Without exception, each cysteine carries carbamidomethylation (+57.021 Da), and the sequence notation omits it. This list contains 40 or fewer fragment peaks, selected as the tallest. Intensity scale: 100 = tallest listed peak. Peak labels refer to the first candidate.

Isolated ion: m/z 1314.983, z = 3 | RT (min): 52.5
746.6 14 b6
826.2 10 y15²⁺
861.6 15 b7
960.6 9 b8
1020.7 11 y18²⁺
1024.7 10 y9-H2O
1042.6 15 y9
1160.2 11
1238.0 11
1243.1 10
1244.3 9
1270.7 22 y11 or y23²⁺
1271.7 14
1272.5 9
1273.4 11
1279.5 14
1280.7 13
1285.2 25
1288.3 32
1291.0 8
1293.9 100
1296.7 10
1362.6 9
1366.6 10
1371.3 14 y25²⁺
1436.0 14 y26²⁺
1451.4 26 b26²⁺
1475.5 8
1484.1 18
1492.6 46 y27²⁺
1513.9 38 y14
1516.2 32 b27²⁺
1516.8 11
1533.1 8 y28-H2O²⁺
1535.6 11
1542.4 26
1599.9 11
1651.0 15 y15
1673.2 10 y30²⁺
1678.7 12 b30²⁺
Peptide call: KIDEIM[Oxidation]DVLESNANSEVFELHGSVIDEPVEIQSIK
Posterior probability: 0.90
Also possible: nothing close
Molecular formula: C171H276N42O62S | Calculated mass: 3941.9456 Da | Intensity explained: 46% | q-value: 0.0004 | Organism: Staphylococcus aureus | Precursor neutral mass: 3941.927 Da

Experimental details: The sample analysed here came from Staphylococcus aureus. Recorded for this sample: genotype: wild type; treatment: albumin bait; extract: albumin pull-down. Digestion: trypsin. The fragmentation method was CID, and the measurements were made on LTQ Orbitrap Elite. MS2 resolution: low (0.5 m/z tolerance).